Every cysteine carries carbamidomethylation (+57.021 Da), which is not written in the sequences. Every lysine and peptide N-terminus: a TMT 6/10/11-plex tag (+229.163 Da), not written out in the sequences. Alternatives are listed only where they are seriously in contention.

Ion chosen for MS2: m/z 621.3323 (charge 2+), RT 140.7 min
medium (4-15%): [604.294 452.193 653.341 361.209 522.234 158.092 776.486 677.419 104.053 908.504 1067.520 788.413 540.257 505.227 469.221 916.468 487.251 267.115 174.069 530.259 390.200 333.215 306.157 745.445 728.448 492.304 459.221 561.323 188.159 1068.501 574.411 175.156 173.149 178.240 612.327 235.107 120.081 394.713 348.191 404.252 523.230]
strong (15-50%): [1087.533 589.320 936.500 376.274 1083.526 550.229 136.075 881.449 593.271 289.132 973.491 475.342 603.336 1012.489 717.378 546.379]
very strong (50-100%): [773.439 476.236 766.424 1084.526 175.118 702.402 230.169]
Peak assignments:
* 175.12 = y(1)
* 306.16 = y(2)
* 469.22 = y(3)
* 540.26 = y(4)
* 653.34 = y(5)
* 766.42 = y(6)
* 881.45 = y(7)
* 361.21 = b(1)
* 476.24 = b(2)
* 589.32 = b(3)
* 702.40 = b(4)
* 773.44 = b(5)
* 936.50 = b(6)
* 158.09 = y(1)-NH3
* 289.13 = y(2)-NH3
* 452.19 = y(3)-NH3
* 523.23 = y(4)-NH3
* 333.22 = a(1)
* 561.32 = a(3)
* 745.45 = a(5)
* 908.50 = a(6)
* 612.33 = precursor-H2O++
* 235.11 = internal AY
* 348.19 = internal LAY
* 104.05 = imm(M)
* 136.08 = imm(Y)
* 230.17 = cleaved tag
Candidate: MDILAYMR, high, 99%
Modified residues: only the fixed ones
Chemical formula: C52[13C]4H93N12[15N]O14S2
Calculated monoisotopic mass: 1240.6511 Da
Precursor mass error: -0.8 ppm
Bonds covered: 7 of 7
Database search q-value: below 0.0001
Source protein: Glutathione peroxidase (GPX3, A0ABI7YDU6)
Position in protein: 208-215
Organism: Felis catus
Order taken from the database: none

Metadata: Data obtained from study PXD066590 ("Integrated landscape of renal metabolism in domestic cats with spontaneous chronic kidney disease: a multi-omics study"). Species of origin: Felis catus. Conditions of this sample: material: kidney cortex. Cleavage enzyme: trypsin. The instrument in this experiment was Orbitrap Fusion Lumos.